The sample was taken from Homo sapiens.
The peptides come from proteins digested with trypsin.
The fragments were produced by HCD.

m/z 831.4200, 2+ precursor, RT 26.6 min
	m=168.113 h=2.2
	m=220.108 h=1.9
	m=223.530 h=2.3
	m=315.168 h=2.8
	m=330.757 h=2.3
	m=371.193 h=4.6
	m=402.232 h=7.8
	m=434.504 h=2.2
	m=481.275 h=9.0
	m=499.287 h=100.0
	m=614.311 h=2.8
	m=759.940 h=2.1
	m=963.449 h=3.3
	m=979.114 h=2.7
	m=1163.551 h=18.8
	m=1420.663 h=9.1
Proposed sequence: LKGEATVSFDDPPSAK
ID confidence: fairly high, 90%
Modifications: none; Precursor mass error: -3.2 ppm; Explained intensity: 87%; Bonds covered: 6 of 15; Order taken from the database: L1-K2, G3-A5, T6-V7, S8-D10, P13-K16
Ion assignments: 499.287: b5, 1163.551: b11, 1420.663: y14, 481.275: b5-H2O, 402.232: y4, 963.449: y9, 614.311: y6